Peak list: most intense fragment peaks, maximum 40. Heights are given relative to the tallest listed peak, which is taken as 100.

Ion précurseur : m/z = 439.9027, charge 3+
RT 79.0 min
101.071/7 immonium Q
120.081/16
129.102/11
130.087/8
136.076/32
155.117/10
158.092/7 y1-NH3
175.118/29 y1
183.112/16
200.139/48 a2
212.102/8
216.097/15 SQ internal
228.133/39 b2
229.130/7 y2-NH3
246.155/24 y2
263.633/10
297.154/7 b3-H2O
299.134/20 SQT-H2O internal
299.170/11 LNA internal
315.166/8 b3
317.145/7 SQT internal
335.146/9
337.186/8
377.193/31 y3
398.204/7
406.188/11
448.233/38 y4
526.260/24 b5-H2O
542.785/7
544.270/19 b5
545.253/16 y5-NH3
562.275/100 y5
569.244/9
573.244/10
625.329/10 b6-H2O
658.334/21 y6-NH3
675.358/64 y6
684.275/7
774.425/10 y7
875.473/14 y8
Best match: NLSQTVLNAMAR, almost certain
Chemical formula: C54H96N18O18S | Theoretical neutral mass: 1316.6871 Da | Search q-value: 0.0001 | Taxon: Marchantia polymorpha | Measured neutral mass: 1316.686 Da | Residues the ladder does not order: N1-L2

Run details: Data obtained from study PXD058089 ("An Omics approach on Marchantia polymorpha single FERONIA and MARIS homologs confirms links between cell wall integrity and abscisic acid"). The sample is from Marchantia polymorpha. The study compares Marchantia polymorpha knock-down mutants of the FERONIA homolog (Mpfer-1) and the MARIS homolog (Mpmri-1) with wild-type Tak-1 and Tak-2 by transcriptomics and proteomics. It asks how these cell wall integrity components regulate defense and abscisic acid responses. The sample: run type: fraction series; material: thallus with rhizoids; pooled conditions: Tak-1, Tak-2, Mpfer-1, Mpmri-1; extract: strong cation exchange fractionation; fraction: SCX fraction 7. Proteolytic enzyme: trypsin. The instrument in this experiment was Q Exactive Plus; ions were fragmented by HCD.